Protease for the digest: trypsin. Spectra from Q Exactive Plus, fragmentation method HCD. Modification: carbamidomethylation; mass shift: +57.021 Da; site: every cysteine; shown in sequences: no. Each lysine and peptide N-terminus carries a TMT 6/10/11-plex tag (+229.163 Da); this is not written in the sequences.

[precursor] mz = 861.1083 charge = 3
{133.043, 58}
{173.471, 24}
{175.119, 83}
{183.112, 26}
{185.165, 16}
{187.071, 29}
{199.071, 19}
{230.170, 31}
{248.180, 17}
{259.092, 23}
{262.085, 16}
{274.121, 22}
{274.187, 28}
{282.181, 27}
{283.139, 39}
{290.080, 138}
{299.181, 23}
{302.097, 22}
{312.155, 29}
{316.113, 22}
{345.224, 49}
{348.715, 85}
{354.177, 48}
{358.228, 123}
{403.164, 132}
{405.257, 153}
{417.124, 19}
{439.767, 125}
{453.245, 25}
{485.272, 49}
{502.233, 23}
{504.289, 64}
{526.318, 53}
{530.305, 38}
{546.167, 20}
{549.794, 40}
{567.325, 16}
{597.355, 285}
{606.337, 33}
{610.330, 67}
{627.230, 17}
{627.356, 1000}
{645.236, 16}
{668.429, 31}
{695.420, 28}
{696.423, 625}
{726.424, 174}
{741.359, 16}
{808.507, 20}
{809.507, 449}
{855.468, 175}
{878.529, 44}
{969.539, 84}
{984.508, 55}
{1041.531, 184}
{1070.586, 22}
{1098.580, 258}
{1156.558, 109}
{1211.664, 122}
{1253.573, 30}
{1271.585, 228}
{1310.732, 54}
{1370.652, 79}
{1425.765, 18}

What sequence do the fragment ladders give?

The precursor ion at m/z 861.1083 carries charge 3+, so its neutral mass is 2580.303 Da.

From the C-terminus, the y series, with water plus one proton (19.018) as its origin:
y1 175.119: +156.101 = R
y2 274.187: +99.068 = V
y3 345.224: +71.037 = A
y5 530.305: +185.081 = a mass that would fit A + N, or G + Q
y6 627.356: +97.051 = P
y7 726.424: +99.068 = V
y8 855.468: +129.044 = E
y9 984.508: +129.040 = E
y10 1041.531: +57.023 = G
y11 1156.558: +115.027 = D
y12 1271.585: +115.027 = D
y13 1370.652: +99.067 = V
What remains between the final y ion and the whole peptide (MH+)? 1210.66 = a stretch that the mass alone does not identify

b series, N-terminal end first, starting from the mass of a proton (1.007):
b1 358.228: +357.221 = Q with the terminal +229.16
b3 526.318: +168.090 = a mass that would fit A + P
b4 597.355: +71.037 = A
b5 696.423: +99.068 = V
b6 809.507: +113.084 = L/I
b7 969.539: +160.032 = C(+57.02)
b8 1098.580: +129.041 = E
b9 1211.664: +113.084 = L/I
b10 1310.732: +99.068 = V
b11 1425.765: +115.033 = D

From these steps alone: Q[168.090]AVLCELVDDGEEVP[185.081]AVR. Each L may be isoleucine.

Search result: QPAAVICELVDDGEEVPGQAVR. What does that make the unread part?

168.090: PA, 168.090 by calculation
185.081: GQ, 185.080 by calculation
Its calculated mass is 2580.306 Da, and the precursor gives 2580.303.

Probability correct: 99%
Assignments: 133.043 is immonium C(cam), 175.119 is y1, 187.071 is internal GE, 230.170 is cleaved tag, 259.092 is internal EE, 262.085 is internal CE-CO, 274.121 is internal IC, 274.187 is y2, 283.139 is internal PGQ, 290.080 is internal CE, 302.097 is internal DGE, 316.113 is internal GEE, 345.224 is y3, 354.177 is internal PGQA, 358.228 is b1, 403.164 is internal ICE, 417.124 is internal DDGE, 453.245 is internal PGQAV, 502.233 is internal VICE, 526.318 is b3, 530.305 is y5, 597.355 is b4, 610.330 is y6-NH3, 627.356 is y6, 668.429 is a5, 696.423 is b5, 726.424 is y7, 809.507 is b6, 855.468 is y8, 969.539 is b7, 984.508 is y9, 1041.531 is y10, 1070.586 is a8, 1098.580 is b8, 1156.558 is y11, 1211.664 is b9, 1253.573 is y12-H2O, 1271.585 is y12, 1310.732 is b10, 1370.652 is y13, 1425.765 is b11